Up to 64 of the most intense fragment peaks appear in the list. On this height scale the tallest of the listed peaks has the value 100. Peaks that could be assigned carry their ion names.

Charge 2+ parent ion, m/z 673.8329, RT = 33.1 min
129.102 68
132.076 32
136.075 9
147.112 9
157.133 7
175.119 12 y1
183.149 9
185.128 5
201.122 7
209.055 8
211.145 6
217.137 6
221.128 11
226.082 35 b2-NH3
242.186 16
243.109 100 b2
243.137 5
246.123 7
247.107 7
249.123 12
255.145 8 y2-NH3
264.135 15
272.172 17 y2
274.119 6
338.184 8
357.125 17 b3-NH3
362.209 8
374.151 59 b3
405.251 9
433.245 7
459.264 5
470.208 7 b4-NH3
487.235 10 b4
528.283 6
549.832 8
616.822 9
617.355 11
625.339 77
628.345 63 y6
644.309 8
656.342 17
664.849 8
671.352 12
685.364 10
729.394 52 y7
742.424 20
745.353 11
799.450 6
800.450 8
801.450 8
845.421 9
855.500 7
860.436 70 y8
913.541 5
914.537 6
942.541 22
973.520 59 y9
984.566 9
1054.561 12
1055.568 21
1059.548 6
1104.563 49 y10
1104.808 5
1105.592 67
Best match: NQMLMTPTSAPR
Chance of being right: 0.99
Modifications: none
Monoisotopic mass: 1345.6482 Da
Precursor error: +2.2 ppm
Intensity explained: 45%
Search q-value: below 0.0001
Protein's organism: Homo sapiens

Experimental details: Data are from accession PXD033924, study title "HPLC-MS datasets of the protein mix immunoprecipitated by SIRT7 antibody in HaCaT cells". Species sampled: Homo sapiens. Sample conditions: strain: HaCaT; material: keratinocyte cell lysate; medium: DMEM with 10% fetal bovine serum. The enzyme used for digestion was trypsin. The fragmentation method was HCD, and the measurements were made on Orbitrap Fusion.